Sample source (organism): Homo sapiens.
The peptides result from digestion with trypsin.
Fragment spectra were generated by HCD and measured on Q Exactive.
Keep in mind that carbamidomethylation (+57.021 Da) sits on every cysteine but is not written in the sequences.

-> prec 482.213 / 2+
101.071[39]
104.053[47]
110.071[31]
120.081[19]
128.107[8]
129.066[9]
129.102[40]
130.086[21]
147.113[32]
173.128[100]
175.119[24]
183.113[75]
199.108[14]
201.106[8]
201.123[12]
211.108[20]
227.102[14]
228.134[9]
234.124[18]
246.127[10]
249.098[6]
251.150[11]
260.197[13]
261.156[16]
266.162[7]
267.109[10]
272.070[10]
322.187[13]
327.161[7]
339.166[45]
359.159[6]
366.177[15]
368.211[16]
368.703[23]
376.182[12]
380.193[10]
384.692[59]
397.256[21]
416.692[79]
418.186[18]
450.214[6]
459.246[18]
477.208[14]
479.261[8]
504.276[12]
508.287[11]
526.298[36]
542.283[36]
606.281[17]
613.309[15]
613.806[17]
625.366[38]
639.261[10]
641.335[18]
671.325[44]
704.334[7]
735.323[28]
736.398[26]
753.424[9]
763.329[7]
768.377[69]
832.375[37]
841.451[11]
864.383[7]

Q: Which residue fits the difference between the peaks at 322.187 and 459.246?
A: A residue mass of 137.059, that of histidine (H), matches the observed gap of 137.059.

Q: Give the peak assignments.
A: 104.05 immonium M, 110.07 immonium H, 120.08 immonium F, 175.12 y1, 201.11 a2, 322.19 y2, 359.16 y5-18^2+, 384.69 y6-64^2+, 416.69 y6^2+, 450.21 precursor-64^2+, 459.25 y3, 542.28 y4-64, 606.28 y4, 671.33 y5-64, 735.32 y5, 768.38 y6-64, 832.38 y6

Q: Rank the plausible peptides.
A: MPEM[Oxidation]HFR
P(correct): 99%

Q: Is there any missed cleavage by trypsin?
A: It has none.

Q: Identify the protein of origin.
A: Neuroblast differentiation-associated protein AHNAK (AHNAK, Q09666), residues 1057 to 1063.